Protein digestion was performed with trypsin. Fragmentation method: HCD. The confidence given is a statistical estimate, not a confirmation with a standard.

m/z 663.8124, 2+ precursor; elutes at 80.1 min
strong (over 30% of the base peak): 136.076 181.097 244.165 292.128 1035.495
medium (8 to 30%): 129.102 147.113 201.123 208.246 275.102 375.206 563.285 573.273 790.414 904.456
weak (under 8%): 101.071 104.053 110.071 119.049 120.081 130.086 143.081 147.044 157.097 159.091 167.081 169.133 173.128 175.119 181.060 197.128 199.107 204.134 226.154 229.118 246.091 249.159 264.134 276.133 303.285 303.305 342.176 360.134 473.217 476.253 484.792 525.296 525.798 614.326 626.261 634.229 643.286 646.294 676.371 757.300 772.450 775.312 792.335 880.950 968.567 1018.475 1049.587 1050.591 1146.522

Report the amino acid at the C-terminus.
The residue is lysine (K).

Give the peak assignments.
m/z 147.113: y1 +K
m/z 244.165: y2 +P
m/z 375.206: y3 +M
m/z 476.253: y4 +T
m/z 563.285: y5 +S
m/z 676.371: y6 +I
m/z 790.414: y7 +N
m/z 904.456: y8 +N
m/z 1035.495: y9 +M
m/z 292.128: b2 +YQ
m/z 129.102: y1-H2O
m/z 130.086: y1-NH3
m/z 226.154: y2-H2O
m/z 1018.475: y9-NH3
m/z 1146.522: y10-NH3
m/z 573.273: y10-H2O++
m/z 275.102: b2-NH3
m/z 634.229: b5-NH3
m/z 264.134: a2
m/z 173.128: int. IS-CO
m/z 201.123: int. IS
m/z 246.091: int. MN
m/z 342.176: int. NNI
m/z 360.134: int. MNN
m/z 473.217: int. MNNI
m/z 101.071: immonium Q
m/z 104.053: immonium M
m/z 136.076: immonium Y

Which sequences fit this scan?
YQMNNISTMPK, probability 99%

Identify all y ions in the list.
y1, y2, y3, y4, y5, y6, y7, y8 and y9.

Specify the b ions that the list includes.
b2.

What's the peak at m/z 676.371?
m/z 676.371 is due to y6, that is, the last 6 residues (ISTMPK), charge 1+.

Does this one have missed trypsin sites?
No missed sites.